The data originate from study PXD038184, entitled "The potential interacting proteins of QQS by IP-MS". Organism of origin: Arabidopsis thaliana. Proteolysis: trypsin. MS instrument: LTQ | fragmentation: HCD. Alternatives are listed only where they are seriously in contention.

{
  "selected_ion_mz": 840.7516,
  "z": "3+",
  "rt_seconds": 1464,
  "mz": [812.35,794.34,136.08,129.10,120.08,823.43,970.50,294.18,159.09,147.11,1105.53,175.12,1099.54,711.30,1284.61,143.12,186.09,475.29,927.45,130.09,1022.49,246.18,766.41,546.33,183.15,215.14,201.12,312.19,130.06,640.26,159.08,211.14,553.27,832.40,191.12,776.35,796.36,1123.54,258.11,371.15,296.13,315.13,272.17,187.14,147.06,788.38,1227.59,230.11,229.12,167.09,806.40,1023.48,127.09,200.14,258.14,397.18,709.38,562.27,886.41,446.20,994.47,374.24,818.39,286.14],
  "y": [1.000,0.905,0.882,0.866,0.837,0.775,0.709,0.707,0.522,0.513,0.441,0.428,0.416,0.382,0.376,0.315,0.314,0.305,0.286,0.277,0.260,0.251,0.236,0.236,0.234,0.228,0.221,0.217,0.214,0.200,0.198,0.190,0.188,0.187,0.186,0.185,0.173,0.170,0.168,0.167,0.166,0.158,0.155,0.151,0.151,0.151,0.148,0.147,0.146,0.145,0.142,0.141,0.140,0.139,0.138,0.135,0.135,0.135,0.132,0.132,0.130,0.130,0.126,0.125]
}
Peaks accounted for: [(147.11, "y1"), (246.18, "y2"), (374.24, "y3"), (475.29, "y4"), (546.33, "y5"), (709.38, "y6"), (766.41, "y7"), (823.43, "y8"), (970.50, "y9"), (1099.54, "y10"), (1227.59, "y11"), (1284.61, "y12"), (159.08, "b1"), (296.13, "b2"), (397.18, "b3"), (640.26, "b5"), (711.30, "b6"), (812.35, "b7"), (1022.49, "b9"), (1123.54, "b10"), (562.27, "b10(2+)"), (1023.48, "b19(2+)"), (129.10, "y1-H2O"), (130.09, "y1-NH3"), (806.40, "y8-NH3"), (794.34, "b7-H2O"), (446.20, "b8-H2O(2+)"), (1105.53, "b10-H2O"), (553.27, "b10-H2O(2+)"), (183.15, "int PL-CO"), (186.09, "int GQ"), (187.14, "int LT-CO"), (211.14, "int PL"), (215.14, "int LT"), (230.11, "int TQ"), (258.11, "int QE"), (294.18, "int TPL-H2O"), (312.19, "int TPL"), (315.13, "int QDA"), (120.08, "immonium F"), (136.08, "immonium Y")]
First choice: (cam)-THTQDATPLTLGQEFGGYATQVK
Confidence: 75%
Runners-up: TH(cam)TQDATPLTLGQEFGGYATQVK [10%]
The peaks do not settle the modification site.
Precursor neutral mass: 2519.233 Da